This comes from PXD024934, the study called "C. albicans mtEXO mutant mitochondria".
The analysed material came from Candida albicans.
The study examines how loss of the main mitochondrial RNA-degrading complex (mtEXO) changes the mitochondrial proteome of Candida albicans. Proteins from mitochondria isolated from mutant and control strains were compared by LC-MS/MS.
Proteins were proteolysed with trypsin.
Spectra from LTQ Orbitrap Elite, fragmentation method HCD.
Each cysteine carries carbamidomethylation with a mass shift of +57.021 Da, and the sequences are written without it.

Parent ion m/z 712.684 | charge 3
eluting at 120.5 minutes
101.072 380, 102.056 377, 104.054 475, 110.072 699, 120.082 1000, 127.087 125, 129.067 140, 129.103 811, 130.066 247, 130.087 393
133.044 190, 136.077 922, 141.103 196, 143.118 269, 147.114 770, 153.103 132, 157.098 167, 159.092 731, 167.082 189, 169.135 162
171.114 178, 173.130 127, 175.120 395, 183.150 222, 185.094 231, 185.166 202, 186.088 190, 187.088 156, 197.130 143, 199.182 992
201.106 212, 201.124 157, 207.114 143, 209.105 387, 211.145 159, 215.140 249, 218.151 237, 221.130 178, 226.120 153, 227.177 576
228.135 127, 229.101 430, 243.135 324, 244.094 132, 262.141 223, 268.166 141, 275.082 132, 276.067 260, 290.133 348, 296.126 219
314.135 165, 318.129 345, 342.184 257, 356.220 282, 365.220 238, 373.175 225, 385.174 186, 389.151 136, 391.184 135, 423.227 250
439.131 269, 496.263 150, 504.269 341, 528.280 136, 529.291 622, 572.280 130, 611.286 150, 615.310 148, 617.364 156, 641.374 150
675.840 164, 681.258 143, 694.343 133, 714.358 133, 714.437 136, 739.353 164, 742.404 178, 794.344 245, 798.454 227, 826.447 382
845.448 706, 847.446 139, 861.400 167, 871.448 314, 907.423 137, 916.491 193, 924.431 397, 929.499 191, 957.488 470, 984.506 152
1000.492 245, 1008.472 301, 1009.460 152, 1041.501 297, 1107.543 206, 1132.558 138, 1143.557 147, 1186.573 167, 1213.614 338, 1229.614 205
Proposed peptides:
1) IIEYCDLPSEAPMIIEDK 99%
Modified residues: only the fixed ones
Explained intensity: 37%
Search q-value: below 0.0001
Protein: Multiple drug resistance-associated protein-like transporter 1 (MLT1, Q5A762)
Taxon: Candida albicans
Explained peaks: 199.182 (a2); 136.077 (immonium Y); 129.103 (y1-H2O); 147.114 (y1); 845.448 (y7); 227.177 (b2); 104.054 (immonium M); 130.087 (y1-NH3); 102.056 (immonium E); 504.269 (y4); 356.220 (b3); 439.131 (int YCD); 342.184 (int PMI); 423.227 (y7^2+); 794.344 (b6); 373.175 (y3-H2O); 262.141 (y2); 296.126 (int PSE-H2O); 1229.614 (y11); 916.491 (y8); 133.044 (immonium C(cam)); 385.174 (int PSEA); 314.135 (int PSE); 187.088 (y3-H2O^2+); 615.310 (y11^2+); 1132.558 (y10); 907.423 (b7); 389.151 (int CDL); 391.184 (y3)